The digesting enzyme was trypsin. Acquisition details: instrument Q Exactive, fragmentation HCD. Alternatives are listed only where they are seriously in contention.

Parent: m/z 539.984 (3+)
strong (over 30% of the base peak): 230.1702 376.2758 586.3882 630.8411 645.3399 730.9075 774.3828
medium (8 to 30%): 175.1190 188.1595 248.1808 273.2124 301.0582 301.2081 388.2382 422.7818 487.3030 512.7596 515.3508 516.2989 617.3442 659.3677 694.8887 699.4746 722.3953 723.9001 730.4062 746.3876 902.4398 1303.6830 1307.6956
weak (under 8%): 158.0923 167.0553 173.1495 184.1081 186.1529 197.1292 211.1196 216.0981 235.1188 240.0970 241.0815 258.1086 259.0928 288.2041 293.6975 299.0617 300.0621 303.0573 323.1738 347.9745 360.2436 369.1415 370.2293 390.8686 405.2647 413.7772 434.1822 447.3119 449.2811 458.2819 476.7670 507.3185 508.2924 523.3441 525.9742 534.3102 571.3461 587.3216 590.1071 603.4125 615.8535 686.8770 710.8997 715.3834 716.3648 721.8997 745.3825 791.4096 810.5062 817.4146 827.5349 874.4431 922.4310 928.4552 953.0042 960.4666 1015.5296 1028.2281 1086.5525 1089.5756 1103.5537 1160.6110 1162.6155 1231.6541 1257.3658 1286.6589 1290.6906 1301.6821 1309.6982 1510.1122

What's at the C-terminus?
The residue is lysine (K).

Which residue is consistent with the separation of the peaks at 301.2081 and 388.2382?
The interval measures 87.0301 and matches serine (S), residue mass 87.0320.

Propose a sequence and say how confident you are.
(tmt)-ASQEEQIARK(tmt)
Reliability: almost certain, 99%

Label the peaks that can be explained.
376.2758	y_1+
603.4125	y_3+
422.7818	y_5++
487.3030	y_6++
615.8535	y_8++
659.3677	y_9++
301.2081	b_1+
388.2382	b_2+
516.2989	b_3+
645.3399	b_4+
774.3828	b_5+
902.4398	b_6+
1015.5296	b_7+
1086.5525	b_8+
515.3508	y_2-NH3+
586.3882	y_3-NH3+
293.6975	y_3-NH3++
699.4746	y_4-NH3+
827.5349	y_5-NH3+
370.2293	b_2-H2O+
273.2124	a_1+
360.2436	a_2+
617.3442	a_4+
746.3876	a_5+
874.4431	a_6+
534.3102	precursor-NH3+++
230.1702	whole tag

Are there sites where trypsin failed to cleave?
The peptide has 1, after R9.

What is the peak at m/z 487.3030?
That's y_6++ at m/z 487.3030, in other words the last 6 residues (EQIARK), charge 2+.

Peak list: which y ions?
y1, y3, y5, y6, y8 and y9.